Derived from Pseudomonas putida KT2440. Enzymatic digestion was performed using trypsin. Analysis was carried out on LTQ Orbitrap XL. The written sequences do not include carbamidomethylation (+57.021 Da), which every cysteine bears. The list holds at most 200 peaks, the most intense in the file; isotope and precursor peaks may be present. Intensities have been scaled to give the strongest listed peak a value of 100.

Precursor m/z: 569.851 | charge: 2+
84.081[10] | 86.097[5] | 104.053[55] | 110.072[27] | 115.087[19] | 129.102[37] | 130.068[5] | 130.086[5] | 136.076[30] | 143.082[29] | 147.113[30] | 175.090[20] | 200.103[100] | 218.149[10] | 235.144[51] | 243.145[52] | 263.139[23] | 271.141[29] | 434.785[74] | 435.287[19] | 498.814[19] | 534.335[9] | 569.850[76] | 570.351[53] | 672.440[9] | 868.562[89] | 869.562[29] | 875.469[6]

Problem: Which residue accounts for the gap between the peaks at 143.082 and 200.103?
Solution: Delta = 57.021; match: glycine (G) (residue mass 57.021).

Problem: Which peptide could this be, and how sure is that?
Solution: AAGAPVKVNIAK, very high, 99%

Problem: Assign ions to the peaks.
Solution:
imm(K-NH3)	84.081
imm(L/I)	86.097
a2	115.087
y1-H2O	129.102
y1-NH3	130.086
b2	143.082
y1	147.113
b3	200.103
y2	218.149
a4	243.145
b4	271.141
y8^2	434.785
y8^2 13C	435.287
y10^2	498.814
y11^2	534.335
precursor^2	569.850
precursor^2 13C	570.351
y6	672.440
y8	868.562
y8 13C	869.562

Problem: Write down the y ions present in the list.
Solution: y1, y2, y6, y8, y10 and y11.

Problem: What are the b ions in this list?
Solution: b2, b3 and b4.